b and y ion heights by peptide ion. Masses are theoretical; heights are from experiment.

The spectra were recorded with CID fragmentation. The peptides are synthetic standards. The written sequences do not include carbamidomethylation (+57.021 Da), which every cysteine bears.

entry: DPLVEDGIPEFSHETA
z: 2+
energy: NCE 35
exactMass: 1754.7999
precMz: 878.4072
peak_mz: [320.145, 326.171, 425.239, 457.204, 459.204, 544.236, 544.256, 554.282, 666.291, 669.309, 691.305, 715.825, 726.330, 772.367, 783.360, 820.347, 820.894, 833.883, 839.415, 917.400, 936.467, 1030.484, 1065.510, 1087.505, 1202.532, 1212.578, 1299.610, 1331.575, 1430.643, 1436.669, 1543.728, 1565.712]
rel_int: [1, 6, 7, 1, 1, 2, 2, 7, 1, 6, 5, 2, 10, 5, 4, 6, 6, 19, 72, 100, 2, 4, 4, 10, 10, 4, 1, 18, 4, 1, 1, 1]
assignment: ["y3", "b3", "b4", "y4", "y8++", "y5", "y10++", "b5", "y12++", "b6", "y6", "y13++", "b7", "y14++", "b14++", "y7", "y15++", "b15++", "b8", "y8", "b9", "y9", "b10", "y10", "y11", "b11", "b12", "y12", "y13", "b13", "y14", "b14"]

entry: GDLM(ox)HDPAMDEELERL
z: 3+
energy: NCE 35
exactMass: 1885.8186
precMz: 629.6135
peak_mz: [209.126, 286.140, 288.203, 330.190, 343.134, 391.661, 394.711, 417.246, 427.179, 433.175, 452.225, 492.699, 517.745, 530.330, 550.213, 553.263, 570.234, 601.790, 614.734, 659.303, 659.372, 679.255, 685.261, 727.833, 735.797, 782.314, 788.415, 800.319, 801.350, 853.351, 857.892, 878.369, 903.442, 915.406, 984.391, 1034.482, 1099.418, 1105.519, 1202.572, 1228.461, 1357.504, 1470.588]
rel_int: [1, 4, 20, 2, 4, 2, 7, 58, 34, 2, 20, 52, 27, 80, 46, 4, 6, 47, 69, 63, 63, 78, 18, 11, 53, 2, 30, 30, 12, 42, 10, 100, 50, 1, 23, 13, 7, 3, 1, 3, 1, 1]
assignment: ["y3++", "b3", "y2", "y5++", "b6++", "b7++", "y6++", "y3", "b8++", "b4", "y7++", "b9++", "y8++", "y4", "b10++", "y9++", "b5", "y10++", "b11++", "y11++", "y5", "b12++", "b6", "y12++", "b13++", "b7", "y6", "b14++", "y13++", "b8", "y14++", "b15++", "y7", "y15++", "b9", "y8", "b10", "y9", "y10", "b11", "b12", "b13"]

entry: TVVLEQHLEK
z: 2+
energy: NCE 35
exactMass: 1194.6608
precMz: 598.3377
peak_mz: [201.123, 276.155, 300.192, 389.239, 392.203, 404.222, 413.276, 498.280, 525.285, 526.298, 542.318, 547.814, 654.357, 670.377, 783.400, 807.436, 896.484, 920.520, 995.552, 1049.563, 1094.620]
rel_int: [24, 41, 25, 79, 7, 6, 10, 100, 7, 26, 17, 14, 24, 5, 69, 29, 82, 45, 83, 63, 1]
assignment: ["b2", "y2", "b3", "y3", "y6++", "b7++", "b4", "y8++", "b9++", "y4", "b5", "y9++", "y5", "b6", "y6", "b7", "y7", "b8", "y8", "b9", "y9"]

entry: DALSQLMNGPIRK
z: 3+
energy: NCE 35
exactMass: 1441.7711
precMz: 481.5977
peak_mz: [147.113, 152.111, 187.071, 257.179, 285.690, 300.155, 303.214, 387.187, 408.231, 416.298, 513.351, 515.246, 528.803, 570.372, 572.319, 628.330, 628.861, 648.840, 664.379, 684.415, 759.371, 815.456, 873.413, 928.540, 930.435]
rel_int: [1, 1, 12, 1, 2, 8, 1, 4, 8, 3, 3, 2, 13, 1, 50, 8, 100, 2, 2, 1, 2, 1, 1, 1, 1]
assignment: ["y1", "y2++", "b2", "y4++", "y5++", "b3", "y2", "b4", "y7++", "y3", "y4", "b5", "y9++", "y5", "y10++", "b6", "y11++", "b12++", "y12++", "y6", "b7", "y7", "b8", "y8", "b9"]

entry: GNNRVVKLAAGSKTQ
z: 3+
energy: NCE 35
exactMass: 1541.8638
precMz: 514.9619
peak_mz: [147.076, 172.072, 232.129, 248.124, 271.146, 286.115, 296.158, 320.680, 331.677, 376.219, 384.727, 388.219, 441.269, 442.216, 452.267, 463.251, 476.788, 512.307, 520.273, 540.817, 541.284, 551.335, 584.333, 591.310, 629.385, 640.353, 648.381, 662.347, 686.407, 698.905, 743.428, 768.448, 775.431, 881.532, 903.526, 952.569, 1002.594, 1023.606, 1080.627, 1167.659]
rel_int: [1, 1, 1, 5, 1, 1, 2, 1, 1, 5, 33, 8, 90, 48, 13, 18, 47, 1, 17, 6, 15, 1, 11, 73, 2, 100, 61, 70, 2, 31, 1, 47, 22, 4, 2, 1, 1, 1, 1, 1]
assignment: ["y1", "b2", "y4++", "y2", "b5++", "b3", "y6++", "b6++", "y7++", "y3", "b7++", "y8++", "b8++", "b4", "y9++", "y4", "b9++", "b10++", "y5", "b11++", "b5", "y11++", "b12++", "y6", "y12++", "b6", "b13++", "y7", "y13++", "b14++", "y14++", "b7", "y8", "b8", "y9", "b9", "y10", "b10", "b11", "b12"]

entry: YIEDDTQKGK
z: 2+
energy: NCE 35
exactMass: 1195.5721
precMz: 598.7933
peak_mz: [204.134, 277.155, 281.171, 332.229, 338.685, 396.198, 406.197, 460.720, 517.262, 521.224, 525.741, 561.336, 636.251, 676.362, 737.299, 791.389, 865.357, 920.432, 993.452, 1033.516, 1050.474]
rel_int: [6, 25, 3, 4, 1, 1, 11, 31, 16, 13, 7, 16, 10, 22, 4, 38, 4, 100, 4, 5, 6]
assignment: ["y2", "b2", "y5++", "y3", "y6++", "y7++", "b3", "y8++", "y9++", "b4", "b9++", "y5", "b5", "y6", "b6", "y7", "b7", "y8", "b8", "y9", "b9"]

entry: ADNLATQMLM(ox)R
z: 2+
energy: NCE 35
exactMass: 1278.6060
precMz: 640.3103
peak_mz: [187.071, 301.114, 322.154, 398.196, 414.198, 433.715, 435.238, 485.235, 490.257, 547.278, 566.279, 586.283, 604.792, 694.337, 714.342, 795.385, 845.382, 866.422, 958.466, 979.506, 1093.549, 1105.502]
rel_int: [1, 12, 16, 2, 23, 1, 23, 26, 7, 26, 40, 12, 7, 33, 12, 100, 41, 76, 10, 23, 2, 15]
assignment: ["b2", "b3", "y2", "y6++", "b4", "y7++", "y3", "b5", "y8++", "y9++", "y4", "b6", "y10++", "y5", "b7", "y6", "b8", "y7", "b9", "y8", "y9", "b10"]

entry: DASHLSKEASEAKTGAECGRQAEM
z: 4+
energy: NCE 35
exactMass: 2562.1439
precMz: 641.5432
peak_mz: [187.071, 206.085, 247.129, 274.103, 279.101, 290.143, 306.143, 313.823, 346.163, 350.138, 370.190, 409.526, 411.162, 426.179, 434.712, 446.536, 452.225, 470.215, 470.230, 478.197, 504.914, 513.229, 513.746, 524.246, 526.218, 528.594, 542.240, 554.729, 565.919, 571.608, 578.267, 608.933, 611.278, 613.786, 624.951, 634.298, 651.632, 669.300, 677.833, 680.642, 691.319, 695.992, 704.819, 718.337, 728.357, 738.678, 739.373, 764.023, 769.340, 792.387, 793.034, 812.856, 848.375, 851.350, 856.908, 868.416, 912.896, 936.923, 939.453, 965.434, 980.392, 1020.460, 1026.485, 1043.484, 1051.430, 1077.002, 1108.451, 1145.531, 1155.528, 1209.499, 1226.565, 1337.594, 1354.660, 1408.631, 1583.766]
rel_int: [3, 1, 9, 9, 8, 3, 2, 2, 2, 2, 3, 6, 14, 23, 27, 3, 5, 41, 41, 6, 11, 15, 15, 31, 12, 7, 12, 11, 6, 24, 24, 46, 29, 32, 53, 7, 8, 19, 15, 38, 34, 14, 36, 42, 14, 30, 50, 40, 18, 28, 28, 100, 57, 28, 32, 12, 19, 8, 85, 2, 8, 13, 2, 3, 2, 2, 4, 1, 6, 5, 3, 1, 1, 1, 1]
assignment: ["b2", "b4++", "b7+++", "b3", "y2", "b8+++", "b6++", "b9+++", "y6++", "y3", "b7++", "b12+++", "b4", "y7++", "b8++", "y12+++", "b13+++", "y13+++", "b9++", "y4", "b15+++", "y14+++", "b10++", "b5", "y9++", "b16+++", "y15+++", "y10++", "y16+++", "b17+++", "b11++", "y17+++", "b6", "b12++", "b18+++", "y5", "y18+++", "y12++", "b13++", "y19+++", "y6", "b20+++", "y13++", "y20+++", "b14++", "b21+++", "b7", "y21+++", "y14++", "b16++", "y22+++", "y15++", "y16++", "y7", "b17++", "b8", "y17++", "b18++", "b9", "b19++", "y8", "y19++", "b10", "b20++", "y9", "y20++", "y10", "y21++", "b11", "y11", "b12", "y12", "b13", "y13", "b16"]

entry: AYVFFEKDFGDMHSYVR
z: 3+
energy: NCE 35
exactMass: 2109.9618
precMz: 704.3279
peak_mz: [219.129, 235.108, 274.187, 331.174, 334.176, 396.695, 437.251, 443.229, 454.208, 481.245, 482.719, 524.283, 556.253, 574.277, 602.787, 613.767, 628.313, 660.301, 661.342, 677.814, 742.335, 757.356, 792.382, 794.350, 815.870, 837.867, 885.451, 889.404, 907.409, 919.398, 938.938, 964.431, 968.932, 1000.477, 1020.470, 1111.499, 1147.546, 1204.567, 1226.526, 1319.594, 1354.621, 1450.635, 1630.732]
rel_int: [1, 15, 2, 11, 13, 25, 9, 1, 5, 3, 5, 32, 63, 5, 2, 8, 7, 6, 24, 27, 20, 5, 11, 7, 56, 5, 1, 100, 4, 2, 58, 6, 6, 26, 3, 5, 3, 2, 5, 15, 1, 4, 1]
assignment: ["y3++", "b2", "y2", "y5++", "b3", "y6++", "y3", "b7++", "y7++", "b4", "y8++", "y4", "y9++", "b9++", "b10++", "y10++", "b5", "b11++", "y5", "y11++", "y12++", "b6", "y6", "b13++", "y13++", "b14++", "b7", "y14++", "y7", "b15++", "y15++", "y8", "b16++", "b8", "y16++", "y9", "b9", "b10", "y10", "b11", "y11", "b12", "y13"]

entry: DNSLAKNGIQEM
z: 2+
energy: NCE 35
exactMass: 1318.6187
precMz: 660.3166
peak_mz: [230.077, 279.101, 315.166, 317.109, 372.188, 407.159, 410.205, 430.193, 445.724, 457.241, 501.230, 502.266, 520.244, 521.270, 545.782, 577.265, 585.791, 602.803, 629.325, 691.308, 743.368, 800.390, 819.403, 890.440, 913.474, 1003.524, 1041.532, 1090.556, 1170.575]
rel_int: [20, 16, 3, 14, 2, 30, 1, 12, 3, 2, 33, 10, 22, 32, 21, 70, 93, 50, 17, 27, 14, 9, 87, 100, 75, 21, 89, 15, 7]
assignment: ["b2", "y2", "b6++", "b3", "b7++", "y3", "y7++", "b4", "y8++", "b9++", "b5", "y9++", "y4", "b10++", "y10++", "y5", "b11++", "y11++", "b6", "y6", "b7", "b8", "y7", "y8", "b9", "y9", "b10", "y10", "b11"]

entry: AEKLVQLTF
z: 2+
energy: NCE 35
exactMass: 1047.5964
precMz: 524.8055
peak_mz: [166.086, 201.087, 267.134, 271.171, 329.182, 335.200, 380.218, 391.742, 424.766, 442.266, 489.287, 508.277, 541.334, 607.345, 669.393, 720.429, 782.477, 848.524, 883.525, 977.567]
rel_int: [22, 7, 40, 1, 9, 1, 28, 5, 4, 77, 2, 97, 100, 11, 54, 13, 55, 18, 60, 1]
assignment: ["y1", "b2", "y2", "b5++", "b3", "b6++", "y3", "b7++", "y7++", "b4", "y8++", "y4", "b5", "y5", "b6", "y6", "b7", "y7", "b8", "y8"]

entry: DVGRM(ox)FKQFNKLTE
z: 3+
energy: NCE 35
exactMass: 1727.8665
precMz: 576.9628
peak_mz: [215.103, 249.108, 272.124, 361.668, 362.192, 376.203, 425.716, 428.225, 440.232, 489.745, 490.287, 504.280, 563.279, 604.330, 620.301, 651.332, 684.348, 722.329, 729.382, 740.890, 751.398, 757.893, 791.414, 807.427, 850.424, 879.457, 978.483, 1007.552, 1125.551, 1239.594]
rel_int: [11, 35, 1, 7, 7, 2, 10, 3, 15, 32, 24, 9, 19, 20, 6, 7, 83, 29, 2, 100, 48, 60, 97, 1, 37, 19, 1, 2, 1, 1]
assignment: ["b2", "y2", "b3", "b6++", "y3", "y6++", "b7++", "b4", "y7++", "b8++", "y4", "y8++", "b9++", "y5", "b10++", "y10++", "b11++", "b6", "y11++", "b12++", "y6", "y12++", "b13++", "y13++", "b7", "y7", "b8", "y8", "b9", "b10"]